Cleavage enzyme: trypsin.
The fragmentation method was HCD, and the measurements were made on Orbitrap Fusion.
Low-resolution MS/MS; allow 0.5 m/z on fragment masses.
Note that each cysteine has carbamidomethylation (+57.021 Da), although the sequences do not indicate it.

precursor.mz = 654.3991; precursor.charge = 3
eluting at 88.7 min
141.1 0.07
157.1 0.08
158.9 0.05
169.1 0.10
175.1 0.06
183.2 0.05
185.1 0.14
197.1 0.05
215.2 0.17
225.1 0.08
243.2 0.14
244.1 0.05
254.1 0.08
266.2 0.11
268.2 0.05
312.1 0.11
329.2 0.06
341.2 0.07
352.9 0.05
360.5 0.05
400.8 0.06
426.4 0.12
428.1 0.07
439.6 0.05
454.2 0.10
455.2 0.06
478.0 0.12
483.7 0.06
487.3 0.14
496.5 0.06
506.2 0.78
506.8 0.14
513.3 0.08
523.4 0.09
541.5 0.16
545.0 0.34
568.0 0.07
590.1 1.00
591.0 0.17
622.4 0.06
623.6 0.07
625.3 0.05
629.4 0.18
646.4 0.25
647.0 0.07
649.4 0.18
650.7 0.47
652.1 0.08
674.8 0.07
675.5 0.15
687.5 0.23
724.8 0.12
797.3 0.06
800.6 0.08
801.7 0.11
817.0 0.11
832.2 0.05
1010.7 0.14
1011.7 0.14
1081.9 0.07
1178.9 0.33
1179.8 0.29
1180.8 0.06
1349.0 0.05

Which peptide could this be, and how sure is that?
  ELSPSVGIPAPILSIALKR, probability 99%

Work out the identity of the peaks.
mz,ion
175.1,y1 +R
487.3,y4 +ALK
687.5,y6 +SI
800.6,y7 +L
400.8,y7²⁺
1010.7,y9 +PI
506.2,y9²⁺
1081.9,y10 +A
541.5,y10²⁺
1178.9,y11 +P
590.1,y11²⁺
646.4,y12²⁺ +I
1349.0,y13 +G
724.8,y14²⁺ +V
545.0,y16³⁺ +PS
243.2,b2 +EL
157.1,y1-H2O
225.1,b2-H2O
215.2,a2
1179.8,y11 iso1

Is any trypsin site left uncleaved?
Missed after K18; count 1.